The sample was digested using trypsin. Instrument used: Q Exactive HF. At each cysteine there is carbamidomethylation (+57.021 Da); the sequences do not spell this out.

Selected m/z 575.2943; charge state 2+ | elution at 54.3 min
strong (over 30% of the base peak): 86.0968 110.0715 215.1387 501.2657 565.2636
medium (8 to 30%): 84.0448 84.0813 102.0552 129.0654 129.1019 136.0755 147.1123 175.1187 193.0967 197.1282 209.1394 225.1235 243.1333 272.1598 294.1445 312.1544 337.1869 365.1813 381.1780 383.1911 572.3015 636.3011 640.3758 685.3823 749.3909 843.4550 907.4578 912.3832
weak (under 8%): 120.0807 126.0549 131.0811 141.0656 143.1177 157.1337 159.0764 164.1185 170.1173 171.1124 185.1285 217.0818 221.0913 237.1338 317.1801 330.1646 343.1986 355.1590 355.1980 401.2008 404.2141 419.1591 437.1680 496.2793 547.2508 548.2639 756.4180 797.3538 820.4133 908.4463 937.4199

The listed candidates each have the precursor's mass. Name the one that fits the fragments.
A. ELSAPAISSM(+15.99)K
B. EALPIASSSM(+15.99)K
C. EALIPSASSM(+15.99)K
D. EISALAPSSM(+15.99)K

D = EISALAPSSM(+15.99)K. The matched b and y ions number 9 for A, 3 for B, 3 for C and 11 for D.

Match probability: 0.99
Fragment assignments: 147.1123 is y1 | 294.1445 is y2 | 381.1780 is y3 | 565.2636 is y5 | 636.3011 is y6 | 749.3909 is y7 | 820.4133 is y8 | 907.4578 is y9 | 243.1333 is b2 | 330.1646 is b3 | 401.2008 is b4 | 129.1019 is y1-H2O | 317.1801 is y3-CH4SO | 404.2141 is y4-CH4SO | 501.2657 is y5-CH4SO | 547.2508 is y5-H2O | 572.3015 is y6-CH4SO | 685.3823 is y7-CH4SO | 756.4180 is y8-CH4SO | 843.4550 is y9-CH4SO | 225.1235 is b2-H2O | 312.1544 is b3-H2O | 383.1911 is b4-H2O | 496.2793 is b5-H2O | 102.0552 is a1 | 215.1387 is a2 | 131.0811 is internal SA-CO | 141.0656 is internal SA-H2O | 157.1337 is internal AL-CO | 159.0764 is internal SA | 185.1285 is internal AL | 272.1598 is internal ISA | 343.1986 is internal SALA | 419.1591 is internal PSSM(+15.99) | 84.0448 is immonium E-H2O | 84.0813 is immonium K-NH3 | 86.0968 is immonium L/I